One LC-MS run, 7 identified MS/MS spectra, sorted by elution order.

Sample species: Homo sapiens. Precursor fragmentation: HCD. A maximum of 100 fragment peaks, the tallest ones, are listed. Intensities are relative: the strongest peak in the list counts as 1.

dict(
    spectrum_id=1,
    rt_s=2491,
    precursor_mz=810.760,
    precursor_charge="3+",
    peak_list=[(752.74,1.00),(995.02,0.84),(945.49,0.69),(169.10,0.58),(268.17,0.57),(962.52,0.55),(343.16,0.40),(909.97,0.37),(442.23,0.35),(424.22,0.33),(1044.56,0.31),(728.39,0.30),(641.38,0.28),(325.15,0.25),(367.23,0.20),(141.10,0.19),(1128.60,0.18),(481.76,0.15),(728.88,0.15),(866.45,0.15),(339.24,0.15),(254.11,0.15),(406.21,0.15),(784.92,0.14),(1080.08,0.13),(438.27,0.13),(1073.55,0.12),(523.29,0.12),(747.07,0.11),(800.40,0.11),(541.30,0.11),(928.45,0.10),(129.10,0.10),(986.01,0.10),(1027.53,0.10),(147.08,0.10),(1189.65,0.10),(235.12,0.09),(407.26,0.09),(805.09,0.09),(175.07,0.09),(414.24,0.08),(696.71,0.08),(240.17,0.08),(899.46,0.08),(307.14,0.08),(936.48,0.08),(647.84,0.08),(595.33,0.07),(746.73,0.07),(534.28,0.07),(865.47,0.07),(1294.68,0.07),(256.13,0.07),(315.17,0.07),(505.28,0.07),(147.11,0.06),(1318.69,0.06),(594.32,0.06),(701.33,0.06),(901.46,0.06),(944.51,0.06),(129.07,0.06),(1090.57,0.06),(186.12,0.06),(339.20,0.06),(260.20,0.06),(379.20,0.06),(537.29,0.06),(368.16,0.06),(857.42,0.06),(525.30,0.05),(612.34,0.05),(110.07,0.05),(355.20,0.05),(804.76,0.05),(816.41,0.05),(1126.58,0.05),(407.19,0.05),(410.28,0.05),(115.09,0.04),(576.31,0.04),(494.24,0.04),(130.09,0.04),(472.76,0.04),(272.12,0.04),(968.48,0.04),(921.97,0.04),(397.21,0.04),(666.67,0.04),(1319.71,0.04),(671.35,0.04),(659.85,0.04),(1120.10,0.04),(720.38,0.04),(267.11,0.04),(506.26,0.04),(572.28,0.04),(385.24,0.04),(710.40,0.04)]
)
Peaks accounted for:
  110.07 immonium H
  129.10 y1-H2O
  130.09 y1-NH3
  141.10 internal PA-CO
  147.08 a2
  147.11 y1
  169.10 internal PA
  175.07 b2
  235.12 internal PH
  254.11 b3-H2O
  256.13 internal SPA
  260.20 y2
  267.11 internal HE
  268.17 internal PAV
  272.12 b3
  315.17 a4
  325.15 b4-H2O
  343.16 b4
  355.20 internal SPAV
  367.23 internal PAVV
  407.26 y3
  414.24 a5
  424.22 b5-H2O
  438.27 internal PAVVA
  442.23 b5
  472.76 y8-H2O 2+
  481.76 y8 2+
  494.24 internal HEVQ
  523.29 b6-H2O
  525.30 internal PAVVAS
  537.29 y9-NH3 2+
  541.30 b6
  594.32 b7-H2O
  595.33 y10 2+
  612.34 b7
  641.38 y5
  659.85 y11 2+
  710.40 y6-H2O
  752.74 y20 3+
  784.92 y13 2+
  804.76 prec-H2O 3+
  805.09 prec-NH3 3+
  865.47 y7
  866.45 y14 2+
  901.46 y15-NH3 2+
  909.97 y15 2+
  936.48 y16-H2O 2+
  944.51 y8-H2O
  945.49 y16 2+
  962.52 y8
  986.01 y17-H2O 2+
  995.02 y17 2+
  1044.56 y18 2+
  1073.55 y9-NH3
  1080.08 y19 2+
  1090.57 y9
  1128.60 y20 2+
  1189.65 y10
  1318.69 y11
Candidate: SSPAVVASYLHEVQPHSPHFLK - near certain
Chemical formula: C112H168N30O31 | Monoisotopic mass: 2429.2492 Da | Cleavages seen: 17 of 21 | Observed mass: 2429.258 Da | Stretches of unproven order: L10-H11, H16-S17, P18-H19

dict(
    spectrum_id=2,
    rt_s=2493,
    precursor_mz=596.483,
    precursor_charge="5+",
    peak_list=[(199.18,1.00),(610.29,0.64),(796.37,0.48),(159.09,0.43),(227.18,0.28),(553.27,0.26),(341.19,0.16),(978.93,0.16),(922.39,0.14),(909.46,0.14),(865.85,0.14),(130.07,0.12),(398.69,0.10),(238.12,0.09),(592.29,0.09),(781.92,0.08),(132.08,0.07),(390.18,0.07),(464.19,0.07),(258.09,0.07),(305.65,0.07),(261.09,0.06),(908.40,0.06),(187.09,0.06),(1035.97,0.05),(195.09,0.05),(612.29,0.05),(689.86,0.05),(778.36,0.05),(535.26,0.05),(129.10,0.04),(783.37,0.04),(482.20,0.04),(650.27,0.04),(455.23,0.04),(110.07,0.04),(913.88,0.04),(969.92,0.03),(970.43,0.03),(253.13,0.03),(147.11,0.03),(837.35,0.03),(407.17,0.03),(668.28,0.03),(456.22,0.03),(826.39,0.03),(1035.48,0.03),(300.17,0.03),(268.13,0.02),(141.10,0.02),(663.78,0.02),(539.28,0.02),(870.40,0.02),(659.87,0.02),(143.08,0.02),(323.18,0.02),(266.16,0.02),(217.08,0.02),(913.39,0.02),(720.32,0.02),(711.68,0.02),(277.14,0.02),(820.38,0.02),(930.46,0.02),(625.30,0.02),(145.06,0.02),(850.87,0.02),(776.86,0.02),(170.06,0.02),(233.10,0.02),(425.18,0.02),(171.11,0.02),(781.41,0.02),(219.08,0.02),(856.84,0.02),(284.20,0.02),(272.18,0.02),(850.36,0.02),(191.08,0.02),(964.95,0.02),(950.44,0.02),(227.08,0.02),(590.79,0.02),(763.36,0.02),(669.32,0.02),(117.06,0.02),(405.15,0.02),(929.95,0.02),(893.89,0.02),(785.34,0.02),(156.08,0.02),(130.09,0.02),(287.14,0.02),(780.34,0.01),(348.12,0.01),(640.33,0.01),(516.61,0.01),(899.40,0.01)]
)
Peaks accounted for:
  110.07 immonium H
  129.10 y1-H2O
  130.09 y1-NH3
  145.06 internal GS
  147.11 y1
  159.09 immonium W
  171.11 internal LG
  191.08 internal SM-CO
  195.09 internal GH
  199.18 a2
  217.08 internal ES
  219.08 internal SM
  227.18 b2
  233.10 internal ME-CO
  261.09 internal ME
  266.16 y2-H2O
  268.13 y5-H2O 2+
  272.18 internal LW-CO
  277.14 y5 2+
  284.20 b3
  300.17 internal LW
  305.65 y6 2+
  323.18 y3-H2O
  341.19 y3
  348.12 internal SME
  390.18 y7-NH3 2+
  398.69 y7 2+
  405.15 internal GSME
  407.17 internal PDGH
  455.23 y8 2+
  456.22 y4
  535.26 y5-H2O
  553.27 y5
  592.29 y6-H2O
  610.29 y6
  778.36 y7-H2O
  783.37 y21 3+
  796.37 y7
  826.39 y22 3+
  909.46 y8
  929.95 y17 2+
  930.46 y17 2+ iso1
  969.92 b18-H2O 2+
  978.93 b18 2+
  1035.48 b19 2+
Candidate: LLGSMESESWGHRGEENGLLWGPDGHK - near certain
Chemical formula: C129H192N38O42S | Monoisotopic mass: 2977.3777 Da | Cleavages seen: 13 of 26 | Observed mass: 2977.379 Da | Stretches of unproven order: S4-M5, S7-W10, G11-G18, G25-H26

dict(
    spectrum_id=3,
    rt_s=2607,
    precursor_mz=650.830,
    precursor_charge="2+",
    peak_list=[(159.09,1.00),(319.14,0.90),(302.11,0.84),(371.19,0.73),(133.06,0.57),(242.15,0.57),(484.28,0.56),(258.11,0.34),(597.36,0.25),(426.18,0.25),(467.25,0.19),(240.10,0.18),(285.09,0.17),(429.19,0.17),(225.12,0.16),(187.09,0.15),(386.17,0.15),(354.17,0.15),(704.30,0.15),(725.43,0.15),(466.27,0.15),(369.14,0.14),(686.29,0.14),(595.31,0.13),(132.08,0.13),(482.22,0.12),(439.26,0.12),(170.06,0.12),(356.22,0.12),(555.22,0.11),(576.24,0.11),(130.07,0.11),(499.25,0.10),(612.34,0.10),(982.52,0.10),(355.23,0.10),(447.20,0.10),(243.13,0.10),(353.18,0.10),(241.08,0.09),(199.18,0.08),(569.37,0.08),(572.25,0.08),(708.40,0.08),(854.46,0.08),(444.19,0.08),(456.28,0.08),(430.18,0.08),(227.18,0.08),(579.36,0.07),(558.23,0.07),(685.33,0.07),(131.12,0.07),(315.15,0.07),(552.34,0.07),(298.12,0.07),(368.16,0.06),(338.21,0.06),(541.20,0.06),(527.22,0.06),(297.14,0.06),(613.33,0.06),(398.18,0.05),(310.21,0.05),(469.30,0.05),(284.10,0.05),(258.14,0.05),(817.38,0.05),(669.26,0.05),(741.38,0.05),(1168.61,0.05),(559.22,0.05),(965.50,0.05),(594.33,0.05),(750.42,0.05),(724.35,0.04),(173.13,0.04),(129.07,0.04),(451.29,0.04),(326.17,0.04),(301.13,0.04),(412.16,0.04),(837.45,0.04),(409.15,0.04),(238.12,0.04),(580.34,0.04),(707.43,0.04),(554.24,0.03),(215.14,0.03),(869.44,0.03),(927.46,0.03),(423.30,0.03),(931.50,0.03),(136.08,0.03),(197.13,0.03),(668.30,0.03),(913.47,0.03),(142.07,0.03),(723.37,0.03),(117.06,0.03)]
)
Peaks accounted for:
  133.06 y1
  159.09 immonium W
  199.18 internal LL-CO
  215.14 internal EL-CO
  225.12 b2-NH3
  227.18 internal LL
  240.10 internal QE-H2O
  242.15 b2
  243.13 internal EL
  258.11 internal QE
  301.13 y2-H2O
  302.11 y2-NH3
  315.15 internal QW
  319.14 y2
  338.21 internal ELL-H2O
  353.18 b3-H2O
  354.17 b3-NH3
  355.23 internal LLQ
  356.22 internal ELL
  368.16 internal QEQ-H2O
  371.19 b3
  386.17 internal QEQ
  426.18 internal EQW-H2O
  429.19 y3-H2O
  430.18 y3-NH3
  444.19 internal EQW
  447.20 y3
  456.28 a4
  466.27 b4-H2O
  467.25 b4-NH3
  484.28 b4
  499.25 internal LQEQ
  558.23 y4-H2O
  569.37 a5
  572.25 internal QEQW
  576.24 y4
  579.36 b5-H2O
  580.34 b5-NH3
  597.36 b5
  686.29 y5-H2O
  704.30 y5
  708.40 b6-NH3
  725.43 b6
  817.38 y6
  854.46 b7
  965.50 b8-NH3
  982.52 b8
  1168.61 b9
Candidate: IQELLQEQWN - near certain
Chemical formula: C58H89N15O19 | Monoisotopic mass: 1299.6459 Da | Cleavages seen: 8 of 9 | Observed mass: 1299.645 Da | Stretches of unproven order: I1-Q2

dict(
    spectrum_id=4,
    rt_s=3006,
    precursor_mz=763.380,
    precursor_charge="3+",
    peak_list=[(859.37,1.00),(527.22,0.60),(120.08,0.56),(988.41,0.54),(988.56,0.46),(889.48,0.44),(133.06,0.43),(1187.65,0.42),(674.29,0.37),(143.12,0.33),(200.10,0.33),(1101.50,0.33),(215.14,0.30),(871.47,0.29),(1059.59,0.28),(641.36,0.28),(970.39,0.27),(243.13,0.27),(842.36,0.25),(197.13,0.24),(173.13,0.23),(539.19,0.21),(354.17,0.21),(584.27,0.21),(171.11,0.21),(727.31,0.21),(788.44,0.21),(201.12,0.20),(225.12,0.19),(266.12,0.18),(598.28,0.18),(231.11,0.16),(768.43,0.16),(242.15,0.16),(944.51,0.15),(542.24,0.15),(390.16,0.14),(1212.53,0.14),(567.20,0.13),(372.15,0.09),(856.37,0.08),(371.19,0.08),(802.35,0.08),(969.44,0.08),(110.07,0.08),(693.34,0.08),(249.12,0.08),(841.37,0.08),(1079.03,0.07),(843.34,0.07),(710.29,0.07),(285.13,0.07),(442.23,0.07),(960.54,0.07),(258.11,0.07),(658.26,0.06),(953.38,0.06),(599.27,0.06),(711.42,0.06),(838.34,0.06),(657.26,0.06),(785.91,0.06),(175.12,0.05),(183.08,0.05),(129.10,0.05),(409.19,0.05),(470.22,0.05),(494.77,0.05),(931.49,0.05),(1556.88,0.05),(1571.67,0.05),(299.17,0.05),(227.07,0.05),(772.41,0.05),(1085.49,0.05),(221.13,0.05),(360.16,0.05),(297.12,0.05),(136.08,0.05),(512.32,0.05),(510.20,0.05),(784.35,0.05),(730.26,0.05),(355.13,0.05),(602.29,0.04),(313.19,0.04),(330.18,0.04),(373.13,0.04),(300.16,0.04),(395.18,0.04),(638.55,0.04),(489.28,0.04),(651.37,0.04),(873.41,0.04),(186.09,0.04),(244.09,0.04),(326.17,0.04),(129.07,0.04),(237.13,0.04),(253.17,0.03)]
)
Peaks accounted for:
  110.07 immonium H
  120.08 immonium F
  133.06 y1
  143.12 internal VA-CO
  171.11 internal VA
  173.13 internal TV-CO
  186.09 internal GQ
  200.10 internal AQ
  201.12 internal TV
  215.14 internal EL-CO
  221.13 internal FT-CO
  225.12 internal EL-H2O
  231.11 internal FT-H2O
  242.15 internal QL
  243.13 internal EL
  244.09 y2-H2O
  249.12 internal FT
  253.17 b2-NH3
  258.11 internal QE
  266.12 internal HQ
  285.13 internal FH
  299.17 internal VAQ
  300.16 internal LEG
  313.19 internal AQL
  371.19 internal QLE
  372.15 y3-H2O
  373.13 y3-NH3
  390.16 y3
  442.23 internal AQLE
  470.22 internal GQFH
  494.77 b8 2+
  510.20 y4-NH3
  512.32 b4
  527.22 y4
  542.24 y9-H2O 2+
  641.36 b5
  657.26 y5-NH3
  674.29 y5
  784.35 y6-H2O
  788.44 b6
  802.35 y6
  841.37 y7-H2O
  842.36 y7-NH3
  859.37 y7
  871.47 b7-H2O
  889.48 b7
  970.39 y8-H2O
  988.41 y8
  988.56 b8
  1059.59 b9
  1079.03 y18-H2O 2+
  1101.50 y9
  1187.65 b10
  1212.53 y10-NH3
Candidate: IRELEFTVAQLEGQFHQEN - near certain
Chemical formula: C101H154N28O33 | Monoisotopic mass: 2287.1233 Da | Cleavages seen: 14 of 18 | Observed mass: 2287.118 Da | Stretches of unproven order: I1-L4, Q17-E18

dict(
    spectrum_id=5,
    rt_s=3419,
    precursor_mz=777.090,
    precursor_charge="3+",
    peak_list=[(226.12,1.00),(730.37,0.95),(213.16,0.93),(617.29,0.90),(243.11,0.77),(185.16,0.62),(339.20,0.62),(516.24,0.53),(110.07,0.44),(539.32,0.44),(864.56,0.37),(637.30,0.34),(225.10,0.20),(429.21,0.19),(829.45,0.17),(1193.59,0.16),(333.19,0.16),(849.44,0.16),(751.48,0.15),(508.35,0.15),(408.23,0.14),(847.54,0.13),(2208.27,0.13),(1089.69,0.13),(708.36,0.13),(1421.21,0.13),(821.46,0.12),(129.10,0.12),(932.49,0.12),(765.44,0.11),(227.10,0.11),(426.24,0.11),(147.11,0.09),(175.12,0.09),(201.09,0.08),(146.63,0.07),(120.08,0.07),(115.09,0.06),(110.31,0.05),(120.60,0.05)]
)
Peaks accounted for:
  110.07 immonium H
  185.16 a2
  213.16 b2
  225.10 y2-H2O
  226.12 internal PQ
  227.10 internal PE
  243.11 y2
  339.20 internal LPQ
  426.24 internal PQLS
  429.21 y4
  516.24 y5
  539.32 internal PQLSL
  617.29 y6
  637.30 internal PQGPEQ
  730.37 y7
  751.48 b7
  829.45 y8
  847.54 b8-NH3
  864.56 b8
Candidate: VLLPQLSLPQGPEQVLTSSVHS - very likely
Chemical formula: C104H173N27O33 | Monoisotopic mass: 2328.2689 Da | Cleavages seen: 9 of 21 | Observed mass: 2328.248 Da | Stretches of unproven order: V1-L2, L3-S7, P9-Q14, S19-V20, H21-S22

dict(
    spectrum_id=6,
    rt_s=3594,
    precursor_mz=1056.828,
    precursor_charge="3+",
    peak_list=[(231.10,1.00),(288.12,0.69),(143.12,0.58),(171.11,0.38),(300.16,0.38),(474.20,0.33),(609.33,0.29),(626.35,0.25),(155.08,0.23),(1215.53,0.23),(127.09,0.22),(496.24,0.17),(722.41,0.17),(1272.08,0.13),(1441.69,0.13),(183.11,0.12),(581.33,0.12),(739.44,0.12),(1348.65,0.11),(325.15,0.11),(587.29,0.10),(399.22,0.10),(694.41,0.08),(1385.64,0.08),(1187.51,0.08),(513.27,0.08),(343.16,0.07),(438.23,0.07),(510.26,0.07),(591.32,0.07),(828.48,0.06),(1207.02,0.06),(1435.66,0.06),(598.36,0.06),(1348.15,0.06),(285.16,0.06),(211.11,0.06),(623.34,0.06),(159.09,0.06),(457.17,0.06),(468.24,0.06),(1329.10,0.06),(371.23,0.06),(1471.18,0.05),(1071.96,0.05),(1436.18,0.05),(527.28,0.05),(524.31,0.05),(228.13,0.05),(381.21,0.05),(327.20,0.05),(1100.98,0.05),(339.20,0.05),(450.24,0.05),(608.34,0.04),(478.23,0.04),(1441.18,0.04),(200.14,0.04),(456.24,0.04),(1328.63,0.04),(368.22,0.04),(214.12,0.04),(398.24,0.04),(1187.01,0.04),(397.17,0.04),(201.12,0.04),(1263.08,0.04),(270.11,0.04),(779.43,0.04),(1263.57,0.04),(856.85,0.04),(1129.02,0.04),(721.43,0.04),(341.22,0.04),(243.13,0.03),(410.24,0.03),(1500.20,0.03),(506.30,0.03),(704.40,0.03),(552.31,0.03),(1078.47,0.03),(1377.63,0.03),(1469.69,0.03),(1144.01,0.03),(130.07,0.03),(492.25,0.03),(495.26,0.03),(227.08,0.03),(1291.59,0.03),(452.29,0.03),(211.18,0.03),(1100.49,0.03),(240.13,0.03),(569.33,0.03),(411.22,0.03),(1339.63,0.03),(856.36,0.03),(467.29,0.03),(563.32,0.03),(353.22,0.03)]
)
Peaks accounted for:
  127.09 internal GP-CO
  143.12 a2
  155.08 internal GP
  159.09 immonium W
  171.11 b2
  200.14 internal NL-CO
  214.12 internal VN
  228.13 internal NL
  231.10 y2
  243.13 internal IE
  270.11 y3-H2O
  285.16 internal NGL
  288.12 y3
  300.16 b3
  325.15 internal EVN-H2O
  327.20 internal VNL
  341.22 internal NLL
  343.16 internal EVN
  371.23 a4
  381.21 b4-H2O
  398.24 internal NLLG
  399.22 b4
  456.24 internal IEVN
  474.20 y4
  495.26 b5-H2O
  496.24 b5-NH3
  513.27 b5
  587.29 y5
  598.36 a6
  608.34 b6-H2O
  609.33 b6-NH3
  626.35 b6
  721.43 b7-H2O
  722.41 b7-NH3
  739.44 b7
  779.43 b8-NH3
  1187.01 y21 2+
  1187.51 y21 2+ iso1
  1207.02 y22-NH3 2+
  1215.53 y22 2+
  1272.08 y23 2+
  1291.59 b24 2+
  1339.63 b25-NH3 2+
  1348.15 b25 2+
  1348.65 b25 2+ iso1
  1385.64 y25 2+
  1441.18 b26 2+
  1441.69 b26 2+ iso1
  1469.69 b27 2+
Candidate: GIEVNLLGSMESESWGHRGEENGLLWGPD - very likely
Chemical formula: C137H206N38O47S | Monoisotopic mass: 3167.4618 Da | Cleavages seen: 11 of 28 | Observed mass: 3167.462 Da | Stretches of unproven order: G1-I2, S9-L24, P28-D29

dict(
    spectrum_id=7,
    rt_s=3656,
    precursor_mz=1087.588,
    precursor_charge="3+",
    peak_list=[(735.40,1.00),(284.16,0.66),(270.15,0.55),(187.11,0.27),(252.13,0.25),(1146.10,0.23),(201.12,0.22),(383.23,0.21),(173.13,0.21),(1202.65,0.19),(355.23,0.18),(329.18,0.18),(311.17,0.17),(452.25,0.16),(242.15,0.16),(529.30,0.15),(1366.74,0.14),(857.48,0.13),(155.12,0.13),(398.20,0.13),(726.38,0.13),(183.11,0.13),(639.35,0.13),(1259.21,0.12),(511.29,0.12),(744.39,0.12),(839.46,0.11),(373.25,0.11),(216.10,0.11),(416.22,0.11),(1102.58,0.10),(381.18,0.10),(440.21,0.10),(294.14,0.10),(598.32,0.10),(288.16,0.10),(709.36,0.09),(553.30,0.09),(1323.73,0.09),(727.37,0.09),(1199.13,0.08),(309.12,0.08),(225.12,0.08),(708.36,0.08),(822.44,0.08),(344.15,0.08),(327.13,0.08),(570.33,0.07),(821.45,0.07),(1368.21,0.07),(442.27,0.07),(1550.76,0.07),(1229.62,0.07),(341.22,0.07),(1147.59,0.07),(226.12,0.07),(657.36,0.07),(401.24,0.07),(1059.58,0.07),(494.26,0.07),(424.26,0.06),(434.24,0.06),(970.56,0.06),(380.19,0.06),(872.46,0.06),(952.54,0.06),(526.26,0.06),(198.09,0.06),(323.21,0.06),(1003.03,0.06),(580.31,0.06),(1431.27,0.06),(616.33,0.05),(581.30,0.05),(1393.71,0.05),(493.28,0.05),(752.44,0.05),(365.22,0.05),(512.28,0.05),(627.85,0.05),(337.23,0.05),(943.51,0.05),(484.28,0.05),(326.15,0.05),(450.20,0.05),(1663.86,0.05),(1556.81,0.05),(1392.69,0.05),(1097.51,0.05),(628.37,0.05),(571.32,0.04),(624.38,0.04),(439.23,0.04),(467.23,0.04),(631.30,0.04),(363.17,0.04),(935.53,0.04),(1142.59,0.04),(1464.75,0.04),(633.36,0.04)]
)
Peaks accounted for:
  173.13 a2
  183.11 b2-H2O
  187.11 y2
  198.09 internal QS-H2O
  201.12 b2
  216.10 internal QS
  242.15 internal IQ
  270.15 b3-H2O
  284.16 y3
  288.16 b3
  311.17 internal SIQ-H2O
  323.21 internal PPK
  329.18 internal SIQ
  341.22 internal LNL
  355.23 internal QLL
  373.25 a4
  383.23 b4-H2O
  401.24 b4
  416.22 internal SSIQ
  442.27 internal SQLL
  450.20 internal YSAQ
  452.25 internal PPKE
  511.29 b5-H2O
  529.30 b5
  598.32 b6-H2O
  616.33 b6
  726.38 b7-H2O
  727.37 b7-NH3
  735.40 y7
  744.39 b7
  839.46 b8-H2O
  857.48 b8
  872.46 y8
  943.51 y9
  952.54 b9-H2O
  970.56 b9
  1102.58 y21 2+
  1142.59 y11
  1146.10 y22 2+
  1202.65 y23 2+
  1229.62 y12
  1259.21 y24 2+
  1366.74 y26 2+
  1392.69 y13
  1393.71 y13 iso1
  1550.76 y15
  1663.86 y16
Candidate: LSSIQSQLLSSLNLLLSAYSAQAHPPKEPPA - near certain
Chemical formula: C146H238N38O46 | Monoisotopic mass: 3259.7452 Da | Cleavages seen: 19 of 30 | Observed mass: 3259.742 Da | Stretches of unproven order: L1-S2, S11-L15, S17-A18, A21-Q22, P25-E28, P30-A31